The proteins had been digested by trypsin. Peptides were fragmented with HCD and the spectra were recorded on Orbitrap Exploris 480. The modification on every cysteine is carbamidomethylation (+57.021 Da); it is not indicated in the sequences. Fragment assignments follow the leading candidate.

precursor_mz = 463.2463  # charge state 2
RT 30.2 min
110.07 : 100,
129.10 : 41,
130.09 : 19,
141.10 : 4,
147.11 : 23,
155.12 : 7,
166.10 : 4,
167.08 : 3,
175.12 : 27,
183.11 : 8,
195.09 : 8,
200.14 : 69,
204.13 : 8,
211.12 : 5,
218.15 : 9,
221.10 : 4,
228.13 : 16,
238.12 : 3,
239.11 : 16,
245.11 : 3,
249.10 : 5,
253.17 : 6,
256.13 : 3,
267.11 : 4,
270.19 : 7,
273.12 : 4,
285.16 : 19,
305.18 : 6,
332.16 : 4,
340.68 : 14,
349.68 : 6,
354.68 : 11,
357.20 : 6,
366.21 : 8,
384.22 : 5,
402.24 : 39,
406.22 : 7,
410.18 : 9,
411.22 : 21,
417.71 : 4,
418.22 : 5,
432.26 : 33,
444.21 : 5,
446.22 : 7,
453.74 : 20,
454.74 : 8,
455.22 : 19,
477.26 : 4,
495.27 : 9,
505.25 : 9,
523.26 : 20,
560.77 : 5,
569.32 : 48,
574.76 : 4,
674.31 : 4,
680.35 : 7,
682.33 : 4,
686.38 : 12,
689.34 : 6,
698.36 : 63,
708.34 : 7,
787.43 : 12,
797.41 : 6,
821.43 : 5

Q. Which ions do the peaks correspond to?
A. 175.12: y1, 432.26: y4, 569.32: y5, 285.16: y5^2+, 698.36: y6, 349.68: y6^2+, 406.22: y7^2+, 228.13: b2, 680.35: y6-H2O, 340.68: y6-H2O^2+, 200.14: a2, 454.74: precursor-NH3^2+, 195.09: internal HG, 239.11: internal EH-CO, 249.10: internal EH-H2O, 267.11: internal EH, 110.07: imm H

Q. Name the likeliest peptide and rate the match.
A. NIEHGTVR (99%)

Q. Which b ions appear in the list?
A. b2.